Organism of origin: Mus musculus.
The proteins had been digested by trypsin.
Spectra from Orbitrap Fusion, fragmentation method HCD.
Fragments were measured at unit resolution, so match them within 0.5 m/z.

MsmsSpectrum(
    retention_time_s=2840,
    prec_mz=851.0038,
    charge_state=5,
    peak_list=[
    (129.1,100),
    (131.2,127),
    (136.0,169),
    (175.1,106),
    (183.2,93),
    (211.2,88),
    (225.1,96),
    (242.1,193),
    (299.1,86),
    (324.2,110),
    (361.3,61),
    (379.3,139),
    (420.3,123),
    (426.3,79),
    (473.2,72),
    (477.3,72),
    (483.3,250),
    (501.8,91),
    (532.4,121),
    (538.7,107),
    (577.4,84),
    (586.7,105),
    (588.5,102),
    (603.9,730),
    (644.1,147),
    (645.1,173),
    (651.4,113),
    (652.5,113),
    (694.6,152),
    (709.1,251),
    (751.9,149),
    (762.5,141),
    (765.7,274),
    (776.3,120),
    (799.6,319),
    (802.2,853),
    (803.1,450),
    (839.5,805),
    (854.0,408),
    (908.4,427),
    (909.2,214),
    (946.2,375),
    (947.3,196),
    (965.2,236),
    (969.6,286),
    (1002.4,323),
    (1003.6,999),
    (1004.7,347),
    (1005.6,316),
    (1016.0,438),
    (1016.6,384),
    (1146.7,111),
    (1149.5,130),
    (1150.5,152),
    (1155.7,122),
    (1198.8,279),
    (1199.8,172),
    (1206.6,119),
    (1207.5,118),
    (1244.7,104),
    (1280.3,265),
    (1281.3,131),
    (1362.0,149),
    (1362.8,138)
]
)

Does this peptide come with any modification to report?
No modifications to list.

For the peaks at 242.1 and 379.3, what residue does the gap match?
Observed 137.2, residue mass 137.1, matched to histidine (H).

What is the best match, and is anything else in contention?
IQHSMHYGHDPLLYYSQTAGHILSSQHFYPQHSSQR
Assignment confidence: almost certain, 99%
Alternative assignments: none

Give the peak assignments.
{"136.0": "imm Y", "175.1": "y1", "225.1": "b2-NH3", "242.1": "b2", "299.1": "b5^2", "361.3": "b3-H2O", "379.3": "b3", "420.3": "y7^2", "477.3": "y4", "501.8": "y8^2", "603.9": "b10^2", "652.5": "b11^2", "709.1": "b12^2", "765.7": "b13^2", "799.6": "y21^3", "839.5": "y7", "854.0": "y22^3", "908.4": "y23^3 or y15^2", "1002.4": "y8", "1016.0": "y26^3", "1149.5": "y9", "1150.5": "b20^2", "1198.8": "y21^2", "1206.6": "b10", "1280.3": "y22^2", "1362.0": "y23^2"}

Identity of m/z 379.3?
m/z 379.3, ion b3, the first 3 residues (IQH), charge 1+.

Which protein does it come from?
UDP-N-acetylglucosamine transferase subunit ALG13 (Alg13, Q9D8C3), residues 609 to 644.